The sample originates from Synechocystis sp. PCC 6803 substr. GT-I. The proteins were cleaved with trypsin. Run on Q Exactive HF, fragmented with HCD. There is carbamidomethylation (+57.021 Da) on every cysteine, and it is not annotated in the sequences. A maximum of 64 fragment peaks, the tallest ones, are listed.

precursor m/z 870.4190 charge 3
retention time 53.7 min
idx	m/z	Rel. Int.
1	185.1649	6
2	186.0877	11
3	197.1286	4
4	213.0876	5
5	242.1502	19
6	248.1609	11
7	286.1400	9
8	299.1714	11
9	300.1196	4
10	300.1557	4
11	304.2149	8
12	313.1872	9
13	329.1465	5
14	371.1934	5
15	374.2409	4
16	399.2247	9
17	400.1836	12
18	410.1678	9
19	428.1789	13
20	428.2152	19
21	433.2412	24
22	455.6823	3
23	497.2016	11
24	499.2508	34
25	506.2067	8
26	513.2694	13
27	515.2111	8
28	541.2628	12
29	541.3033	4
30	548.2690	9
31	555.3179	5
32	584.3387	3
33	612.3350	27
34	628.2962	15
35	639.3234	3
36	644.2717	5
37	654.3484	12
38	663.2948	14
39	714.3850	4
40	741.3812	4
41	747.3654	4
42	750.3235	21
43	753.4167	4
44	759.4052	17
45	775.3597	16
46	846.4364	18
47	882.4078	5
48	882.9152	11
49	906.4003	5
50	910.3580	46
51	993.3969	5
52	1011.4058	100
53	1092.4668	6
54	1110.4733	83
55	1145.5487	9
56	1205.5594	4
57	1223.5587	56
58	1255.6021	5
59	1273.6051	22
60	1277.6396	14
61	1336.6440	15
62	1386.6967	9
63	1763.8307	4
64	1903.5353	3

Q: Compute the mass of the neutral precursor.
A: Evaluating 3 × (m/z − 1.00728) gives 2608.235 Da.

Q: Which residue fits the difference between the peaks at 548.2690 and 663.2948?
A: The step is 115.0258; aspartate (D) has residue mass 115.0269 and matches it.

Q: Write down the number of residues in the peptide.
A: A total of 25 residues.

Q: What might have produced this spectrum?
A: AAVADAIFSPDSQIIVTCSDDGQTK
ID confidence: high, 99%
Other possibilities: -

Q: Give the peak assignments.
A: y2 248.1609, y4 433.2412, y5 548.2690, y6 663.2948, y7 750.3235, y8 910.3580, y8++ 455.6823, y9 1011.4058, y9++ 506.2067, y10 1110.4733, y11 1223.5587, y12 1336.6440, y16++ 882.4078, b3 242.1502, b4 313.1872, b5 428.2152, b6 499.2508, b7 612.3350, b8 759.4052, b9 846.4364, b12 1145.5487, b13 1273.6051, b14 1386.6967, y9-H2O 993.3969, y9-H2O++ 497.2016, y10-H2O 1092.4668, b13-H2O 1255.6021, a7 584.3387, int(GQ) 186.0877, int(PD) 213.0876, int(VAD) 286.1400, int(SPD) 300.1196, int(DAI) 300.1557, int(ADAI) 371.1934, int(PDSQ) 428.1789, int(PDSQI) 541.2628, int(PDSQII) 654.3484

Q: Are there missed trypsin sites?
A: No missed sites.

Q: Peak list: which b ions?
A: b3, b4, b5, b6, b7, b8, b9, b12, b13 and b14.